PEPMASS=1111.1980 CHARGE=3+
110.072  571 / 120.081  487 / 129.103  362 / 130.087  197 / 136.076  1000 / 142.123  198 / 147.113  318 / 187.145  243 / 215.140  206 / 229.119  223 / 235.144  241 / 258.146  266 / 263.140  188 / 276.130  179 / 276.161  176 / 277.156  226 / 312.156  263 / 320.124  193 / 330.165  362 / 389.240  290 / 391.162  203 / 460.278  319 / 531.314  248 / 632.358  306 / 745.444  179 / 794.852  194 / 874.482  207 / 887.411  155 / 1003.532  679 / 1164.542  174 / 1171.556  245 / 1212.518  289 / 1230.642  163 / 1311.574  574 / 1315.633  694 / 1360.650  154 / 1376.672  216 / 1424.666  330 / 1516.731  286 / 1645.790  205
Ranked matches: {"QRFEAM[Oxidation]NW[Trp->Kynurenin]EVLYVEDGNNIEELTAAIEK": 0.80}
What each peak is: y1 at 147.113, y2 at 276.161, y3 at 389.240, y4 at 460.278, y5 at 531.314, y6 at 632.358, y7 at 745.444, y8 at 874.482, y9 at 1003.532, y11 at 1230.642, y14 at 1516.731, y15 at 1645.790, b9 at 1212.518, b10 at 1311.574, b11 at 1424.666, y1-H2O at 129.103, y1-NH3 at 130.087, y2-H2O at 258.146, internal-LT-CO at 187.145, internal-LT at 215.140, internal-EV at 229.119, internal-YV-CO at 235.144, internal-YV at 263.140, internal-LY at 277.156, internal-W[Trp->Kynurenin]E at 320.124, immonium F at 120.081, immonium Y at 136.076

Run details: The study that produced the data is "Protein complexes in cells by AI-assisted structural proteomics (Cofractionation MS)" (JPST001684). The sample was prepared from Bacillus subtilis subsp. subtilis str. 168. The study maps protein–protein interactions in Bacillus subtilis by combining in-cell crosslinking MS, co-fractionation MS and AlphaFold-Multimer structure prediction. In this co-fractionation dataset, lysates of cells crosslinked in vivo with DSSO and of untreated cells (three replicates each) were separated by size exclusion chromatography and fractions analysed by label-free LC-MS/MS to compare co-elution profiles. Experimental condition: strain: 168. Proteins were digested with trypsin. MS/MS acquired on Q Exactive.